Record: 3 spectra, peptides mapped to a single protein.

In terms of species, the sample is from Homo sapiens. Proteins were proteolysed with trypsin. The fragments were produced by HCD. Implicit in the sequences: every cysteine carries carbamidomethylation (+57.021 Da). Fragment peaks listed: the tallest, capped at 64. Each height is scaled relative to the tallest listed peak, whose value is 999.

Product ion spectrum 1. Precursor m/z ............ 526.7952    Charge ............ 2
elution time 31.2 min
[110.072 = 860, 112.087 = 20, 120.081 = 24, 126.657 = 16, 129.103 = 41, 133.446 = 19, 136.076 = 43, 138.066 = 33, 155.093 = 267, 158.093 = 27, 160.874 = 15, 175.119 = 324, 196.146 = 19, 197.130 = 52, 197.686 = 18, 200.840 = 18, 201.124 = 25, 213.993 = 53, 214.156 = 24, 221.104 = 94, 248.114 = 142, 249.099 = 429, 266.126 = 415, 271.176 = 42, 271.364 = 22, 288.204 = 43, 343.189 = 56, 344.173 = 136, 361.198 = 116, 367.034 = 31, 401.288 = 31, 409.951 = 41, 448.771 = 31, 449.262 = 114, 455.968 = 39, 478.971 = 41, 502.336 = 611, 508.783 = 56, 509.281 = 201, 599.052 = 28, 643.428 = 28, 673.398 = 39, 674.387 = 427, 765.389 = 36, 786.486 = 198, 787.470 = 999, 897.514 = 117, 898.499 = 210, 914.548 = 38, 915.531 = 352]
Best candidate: HQIGN[Deamidated]TLIR (firm, 99%)
Ions assigned:
[110.072 = 860 "imm. H", 112.087 = 20 "imm. R-NH3", 120.081 = 24 "?", 126.657 = 16 "?", 129.103 = 41 "?", 133.446 = 19 "?", 136.076 = 43 "?", 138.066 = 33 "?", 155.093 = 267 "?", 158.093 = 27 "y1-NH3", 160.874 = 15 "?", 175.119 = 324 "y1", 196.146 = 19 "?", 197.130 = 52 "?", 197.686 = 18 "?", 200.840 = 18 "?", 201.124 = 25 "?", 213.993 = 53 "?", 214.156 = 24 "?", 221.104 = 94 "?", 248.114 = 142 "b2-H2O", 249.099 = 429 "b2-NH3", 266.126 = 415 "b2", 271.176 = 42 "y2-NH3", 271.364 = 22 "?", 288.204 = 43 "y2", 343.189 = 56 "?", 344.173 = 136 "?", 361.198 = 116 "b3-H2O", 367.034 = 31 "?", 401.288 = 31 "y3", 409.951 = 41 "?", 448.771 = 31 "?", 449.262 = 114 "y8-H2O(2+)", 455.968 = 39 "?", 478.971 = 41 "?", 502.336 = 611 "y4", 508.783 = 56 "?", 509.281 = 201 "?", 599.052 = 28 "?", 643.428 = 28 "?", 673.398 = 39 "?", 674.387 = 427 "y6", 765.389 = 36 "b7", 786.486 = 198 "?", 787.470 = 999 "y7", 897.514 = 117 "y8-H2O", 898.499 = 210 "y8-NH3", 914.548 = 38 "?", 915.531 = 352 "y8"]

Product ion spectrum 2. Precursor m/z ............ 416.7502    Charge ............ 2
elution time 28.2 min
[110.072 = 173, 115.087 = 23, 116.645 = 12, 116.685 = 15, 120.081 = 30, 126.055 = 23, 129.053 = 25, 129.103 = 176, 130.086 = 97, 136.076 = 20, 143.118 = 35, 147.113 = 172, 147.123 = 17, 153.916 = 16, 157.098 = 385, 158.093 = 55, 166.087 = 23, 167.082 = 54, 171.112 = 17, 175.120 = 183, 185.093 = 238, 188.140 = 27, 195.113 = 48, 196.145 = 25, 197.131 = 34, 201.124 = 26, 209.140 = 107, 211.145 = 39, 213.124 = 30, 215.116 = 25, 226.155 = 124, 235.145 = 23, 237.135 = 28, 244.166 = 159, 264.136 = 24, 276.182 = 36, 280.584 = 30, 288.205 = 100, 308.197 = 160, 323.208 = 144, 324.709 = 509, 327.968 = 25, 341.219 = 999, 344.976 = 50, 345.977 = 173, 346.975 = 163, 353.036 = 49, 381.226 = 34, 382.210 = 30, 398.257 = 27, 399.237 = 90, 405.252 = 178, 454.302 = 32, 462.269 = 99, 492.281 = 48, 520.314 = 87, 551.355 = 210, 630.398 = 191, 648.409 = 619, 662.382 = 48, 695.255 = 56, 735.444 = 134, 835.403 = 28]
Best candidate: PSPPLPPK (firm, 99%)
Ions assigned:
[110.072 = 173 "?", 115.087 = 23 "?", 116.645 = 12 "?", 116.685 = 15 "?", 120.081 = 30 "?", 126.055 = 23 "?", 129.053 = 25 "?", 129.103 = 176 "y1-H2O", 130.086 = 97 "y1-NH3", 136.076 = 20 "?", 143.118 = 35 "?", 147.113 = 172 "y1", 147.123 = 17 "?", 153.916 = 16 "?", 157.098 = 385 "a2", 158.093 = 55 "?", 166.087 = 23 "?", 167.082 = 54 "b2-H2O", 171.112 = 17 "?", 175.120 = 183 "?", 185.093 = 238 "b2", 188.140 = 27 "?", 195.113 = 48 "internal PP", 196.145 = 25 "?", 197.131 = 34 "?", 201.124 = 26 "?", 209.140 = 107 "?", 211.145 = 39 "internal PL", 213.124 = 30 "?", 215.116 = 25 "?", 226.155 = 124 "y2-H2O", 235.145 = 23 "?", 237.135 = 28 "?", 244.166 = 159 "y2", 264.136 = 24 "b3-H2O", 276.182 = 36 "y5(2+)", 280.584 = 30 "?", 288.205 = 100 "?", 308.197 = 160 "internal PPL", 323.208 = 144 "y3-H2O", 324.709 = 509 "y6(2+)", 327.968 = 25 "?", 341.219 = 999 "y3", 344.976 = 50 "?", 345.977 = 173 "?", 346.975 = 163 "?", 353.036 = 49 "?", 381.226 = 34 "?", 382.210 = 30 "?", 398.257 = 27 "?", 399.237 = 90 "?", 405.252 = 178 "internal PPLP", 454.302 = 32 "y4", 462.269 = 99 "?", 492.281 = 48 "b5", 520.314 = 87 "?", 551.355 = 210 "y5", 630.398 = 191 "?", 648.409 = 619 "y6", 662.382 = 48 "?", 695.255 = 56 "?", 735.444 = 134 "y7", 835.403 = 28 "?"]

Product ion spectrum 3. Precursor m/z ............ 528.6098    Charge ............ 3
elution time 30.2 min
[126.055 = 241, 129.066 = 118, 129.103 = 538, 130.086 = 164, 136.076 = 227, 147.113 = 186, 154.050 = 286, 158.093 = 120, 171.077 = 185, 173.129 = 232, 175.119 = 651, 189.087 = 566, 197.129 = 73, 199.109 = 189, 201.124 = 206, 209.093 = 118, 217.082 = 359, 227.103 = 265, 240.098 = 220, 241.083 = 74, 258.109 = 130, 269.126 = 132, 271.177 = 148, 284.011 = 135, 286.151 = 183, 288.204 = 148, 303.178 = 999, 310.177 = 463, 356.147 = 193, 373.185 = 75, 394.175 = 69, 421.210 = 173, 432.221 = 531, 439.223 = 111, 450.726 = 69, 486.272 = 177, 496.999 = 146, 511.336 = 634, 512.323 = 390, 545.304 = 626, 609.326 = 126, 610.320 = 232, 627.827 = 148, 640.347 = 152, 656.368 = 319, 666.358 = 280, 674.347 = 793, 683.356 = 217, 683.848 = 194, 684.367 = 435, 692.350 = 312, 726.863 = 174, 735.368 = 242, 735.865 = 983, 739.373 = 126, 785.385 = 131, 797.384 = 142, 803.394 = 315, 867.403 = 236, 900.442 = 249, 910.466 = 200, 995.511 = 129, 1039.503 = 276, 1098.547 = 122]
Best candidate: LSQ[Deamidated]RPTPEELEQR (good, 90%)
Ions assigned:
[126.055 = 241 "?", 129.066 = 118 "?", 129.103 = 538 "?", 130.086 = 164 "?", 136.076 = 227 "?", 147.113 = 186 "?", 154.050 = 286 "?", 158.093 = 120 "y1-NH3", 171.077 = 185 "?", 173.129 = 232 "a2", 175.119 = 651 "y1", 189.087 = 566 "internal SQ[Deamidated]-CO", 197.129 = 73 "?", 199.109 = 189 "internal PT", 201.124 = 206 "b2", 209.093 = 118 "internal PE-H2O", 217.082 = 359 "internal SQ[Deamidated]", 227.103 = 265 "internal PE", 240.098 = 220 "internal EQ-H2O", 241.083 = 74 "?", 258.109 = 130 "internal EQ", 269.126 = 132 "?", 271.177 = 148 "?", 284.011 = 135 "?", 286.151 = 183 "y2-NH3", 288.204 = 148 "?", 303.178 = 999 "y2", 310.177 = 463 "?", 356.147 = 193 "internal PEE", 373.185 = 75 "internal SQ[Deamidated]R", 394.175 = 69 "?", 421.210 = 173 "?", 432.221 = 531 "y3", 439.223 = 111 "?", 450.726 = 69 "y7(2+)", 486.272 = 177 "b4", 496.999 = 146 "?", 511.336 = 634 "?", 512.323 = 390 "?", 545.304 = 626 "y4", 609.326 = 126 "?", 610.320 = 232 "?", 627.827 = 148 "y10(2+)", 640.347 = 152 "?", 656.368 = 319 "?", 666.358 = 280 "b6-H2O", 674.347 = 793 "y5", 683.356 = 217 "?", 683.848 = 194 "?", 684.367 = 435 "b6", 692.350 = 312 "y11(2+)", 726.863 = 174 "y12-H2O(2+)", 735.368 = 242 "?", 735.865 = 983 "y12(2+)", 739.373 = 126 "?", 785.385 = 131 "y6-H2O", 797.384 = 142 "?", 803.394 = 315 "y6", 867.403 = 236 "?", 900.442 = 249 "y7", 910.466 = 200 "b8", 995.511 = 129 "?", 1039.503 = 276 "b9", 1098.547 = 122 "y9"]

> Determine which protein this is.
Phosphatase and actin regulator 4 (PHACTR4, Q8IZ21).

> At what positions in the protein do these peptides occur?
PSPPLPPK (290-297), HQIGNTLIR (579-587), LSQRPTPEELEQR (589-601).

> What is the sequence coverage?
The coverage comes to 30 of 702 residues, or 4%.